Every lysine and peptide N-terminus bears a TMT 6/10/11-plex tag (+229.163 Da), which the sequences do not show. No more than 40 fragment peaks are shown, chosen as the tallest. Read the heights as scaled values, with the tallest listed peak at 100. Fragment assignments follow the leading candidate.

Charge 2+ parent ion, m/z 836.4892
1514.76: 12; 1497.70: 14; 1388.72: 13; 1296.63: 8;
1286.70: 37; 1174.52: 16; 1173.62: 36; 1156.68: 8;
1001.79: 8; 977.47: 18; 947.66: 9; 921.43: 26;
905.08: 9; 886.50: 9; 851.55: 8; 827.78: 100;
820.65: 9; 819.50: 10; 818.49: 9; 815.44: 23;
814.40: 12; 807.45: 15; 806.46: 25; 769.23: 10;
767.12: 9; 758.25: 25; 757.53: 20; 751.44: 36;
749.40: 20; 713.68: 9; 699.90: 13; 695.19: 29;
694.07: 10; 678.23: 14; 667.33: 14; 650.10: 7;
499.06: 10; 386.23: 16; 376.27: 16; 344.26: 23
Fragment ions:
- 751.44: y7
- 376.27: y7++
- 977.47: y9 +PE
- 1173.62: y11 +PV
- 1286.70: y12 +L
- 386.23: b1 +R
- 921.43: b6
- 1497.70: b12
- 749.40: b12++
- 1156.68: y11-NH3
- 827.78: precursor-H2O++
- 1174.52: y11 iso1
Best hit: RLPVPESITGFAR
Probability: 99%
Modified residues: only the fixed ones
Molecular formula: C73[13C]4H127N20[15N]O20
Calculated monoisotopic mass: 1670.9671 Da
Precursor mass error: -1.9 ppm
Explained intensity: 48%
Bonds covered: 5 of 12
From protein: CDGSH iron-sulfur domain-containing protein 2 (CISD2, Q8N5K1)
Protein positions: 20-32
Organism: Homo sapiens
Neutral mass: 1670.964 Da
Order not shown by the fragments: P3-V4, P5-E6, S7-A12

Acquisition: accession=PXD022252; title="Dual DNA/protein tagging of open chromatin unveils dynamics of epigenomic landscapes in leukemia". Taxon: Homo sapiens. Experimental condition: material: nuclear lysate; extract: streptavidin enrichment of biotin-tagged chromatin proteins. Digestion: trypsin. Instrument and fragmentation method: LTQ Orbitrap, CID. Low-resolution MS/MS; allow 0.5 m/z on fragment masses.